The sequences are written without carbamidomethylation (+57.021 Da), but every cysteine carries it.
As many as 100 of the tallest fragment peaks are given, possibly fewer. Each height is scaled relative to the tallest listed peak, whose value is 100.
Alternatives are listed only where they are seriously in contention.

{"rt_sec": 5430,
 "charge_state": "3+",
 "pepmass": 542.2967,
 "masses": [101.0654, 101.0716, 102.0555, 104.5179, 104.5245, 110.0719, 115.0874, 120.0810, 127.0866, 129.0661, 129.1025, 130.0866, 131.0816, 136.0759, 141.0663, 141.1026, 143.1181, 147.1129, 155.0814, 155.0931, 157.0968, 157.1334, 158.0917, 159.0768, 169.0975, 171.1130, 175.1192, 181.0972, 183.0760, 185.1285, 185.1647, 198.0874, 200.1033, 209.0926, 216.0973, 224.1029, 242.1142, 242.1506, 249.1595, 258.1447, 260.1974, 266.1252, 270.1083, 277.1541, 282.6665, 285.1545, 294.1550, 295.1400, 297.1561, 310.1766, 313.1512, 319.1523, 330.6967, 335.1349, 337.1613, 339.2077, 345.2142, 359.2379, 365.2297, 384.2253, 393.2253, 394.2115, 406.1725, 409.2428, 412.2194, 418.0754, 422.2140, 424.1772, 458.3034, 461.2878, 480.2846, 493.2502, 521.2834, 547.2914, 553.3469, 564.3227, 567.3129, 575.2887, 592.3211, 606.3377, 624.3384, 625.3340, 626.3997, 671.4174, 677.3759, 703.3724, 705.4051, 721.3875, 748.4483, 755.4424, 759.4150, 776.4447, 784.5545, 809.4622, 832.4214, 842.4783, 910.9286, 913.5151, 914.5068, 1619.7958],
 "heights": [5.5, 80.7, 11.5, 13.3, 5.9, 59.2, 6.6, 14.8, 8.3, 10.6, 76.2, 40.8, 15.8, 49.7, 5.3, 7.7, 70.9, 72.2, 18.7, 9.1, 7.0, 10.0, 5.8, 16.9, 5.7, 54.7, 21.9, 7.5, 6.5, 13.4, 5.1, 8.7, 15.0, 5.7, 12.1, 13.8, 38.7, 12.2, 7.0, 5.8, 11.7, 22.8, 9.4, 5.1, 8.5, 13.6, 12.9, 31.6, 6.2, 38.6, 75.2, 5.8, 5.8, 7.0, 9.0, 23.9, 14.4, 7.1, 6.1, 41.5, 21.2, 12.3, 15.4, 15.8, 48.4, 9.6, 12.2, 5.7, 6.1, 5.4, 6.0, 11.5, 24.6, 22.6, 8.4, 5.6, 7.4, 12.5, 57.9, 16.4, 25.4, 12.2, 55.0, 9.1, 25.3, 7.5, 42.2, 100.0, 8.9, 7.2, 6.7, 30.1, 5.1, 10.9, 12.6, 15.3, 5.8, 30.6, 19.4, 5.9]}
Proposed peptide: VGVHQALAQPGSAVYK
Est. probability: 99%
Lower-ranked matches: none close
Chemical formula: C73H117N21O21
Precursor mass error: -3.1 ppm
Bond coverage: 13 of 15
Labelled peaks: 101.0716 Q immonium, 110.0719 H immonium, 129.1025 a2, 130.0866 y1-17, 136.0759 Y immonium, 147.1129 y1, 157.0968 b2, 198.0874 internal-GSA-18, 216.0973 internal-GSA, 224.1029 internal-PGS-18, 242.1142 internal-PGS, 258.1447 internal-SAV, 294.1550 internal-GVH, 297.1561 internal-AQP, 310.1766 y2, 313.1512 internal-PGSA, 337.1613 internal-HQA, 365.2297 a4, 384.2253 internal-QALA, 393.2253 b4, 409.2428 y3, 412.2194 internal-PGSAV, 422.2140 internal-GVHQ, 480.2846 y4, 521.2834 b5, 564.3227 a6, 567.3129 y5, 575.2887 b6-17, 592.3211 b6, 624.3384 y6, 703.3724 y7-18, 705.4051 b7, 721.3875 y7, 748.4483 a8, 759.4150 b8-17, 776.4447 b8, 832.4214 y8-17
Probably mixed in: AVASEPAVAIR [z=2] - 171.1130 b2, 175.1192 y1, 242.1506 b3, 359.2379 y3, 626.3997 y6, 755.4424 y7, 842.4783 y8, 913.5151 y9

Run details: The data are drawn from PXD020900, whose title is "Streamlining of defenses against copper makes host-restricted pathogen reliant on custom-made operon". Sample: Bordetella bronchiseptica. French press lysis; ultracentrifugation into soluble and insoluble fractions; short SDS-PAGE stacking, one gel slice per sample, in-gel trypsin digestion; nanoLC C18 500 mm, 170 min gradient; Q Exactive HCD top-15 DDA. Sample conditions: material: cells; medium: Stainer-Scholte medium. The protease used was trypsin. Spectra from Q Exactive.